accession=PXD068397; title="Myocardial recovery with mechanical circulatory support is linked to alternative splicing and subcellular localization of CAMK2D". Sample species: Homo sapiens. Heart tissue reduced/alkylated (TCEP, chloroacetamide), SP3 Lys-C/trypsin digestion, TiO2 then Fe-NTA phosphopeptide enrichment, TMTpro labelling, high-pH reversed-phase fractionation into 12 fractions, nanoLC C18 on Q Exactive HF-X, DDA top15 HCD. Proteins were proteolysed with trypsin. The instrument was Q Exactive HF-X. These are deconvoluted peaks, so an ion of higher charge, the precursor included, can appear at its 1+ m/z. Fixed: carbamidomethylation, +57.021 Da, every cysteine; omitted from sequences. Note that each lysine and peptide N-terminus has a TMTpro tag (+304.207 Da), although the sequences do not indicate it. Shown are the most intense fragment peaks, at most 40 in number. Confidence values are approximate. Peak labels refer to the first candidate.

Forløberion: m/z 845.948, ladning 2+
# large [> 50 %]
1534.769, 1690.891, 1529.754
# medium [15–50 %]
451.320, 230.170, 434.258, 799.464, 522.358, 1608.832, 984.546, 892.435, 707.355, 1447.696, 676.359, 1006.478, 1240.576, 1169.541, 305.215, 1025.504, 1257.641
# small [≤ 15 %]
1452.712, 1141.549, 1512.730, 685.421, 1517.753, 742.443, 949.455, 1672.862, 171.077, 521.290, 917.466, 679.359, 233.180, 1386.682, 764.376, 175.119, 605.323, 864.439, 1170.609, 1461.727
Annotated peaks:
451.320: y1
522.358: y2
685.421: y3
742.443: y4
799.464: y5
984.546: y7
1170.609: y9
1257.641: y10
434.258: b1
521.290: b2
707.355: b4
764.376: b5
892.435: b6
949.455: b7
1006.478: b8
1169.541: b9
1240.576: b10
679.359: a4
864.439: a6
1141.549: a9
1690.891: precursor
305.215: intact tag
Ranking:
* ESGEGQGGYAK - 99%
Formula: C60[13C]14H117N15[15N]4O25
Calculated mass: 1689.8819 Da
Share of listed intensity explained: 53%
Bonds covered: 9 of 10
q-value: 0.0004
From protein: NAD(P) transhydrogenase, mitochondrial (NNT, Q13423)
Organism: Homo sapiens
Measured neutral mass: 1689.881 Da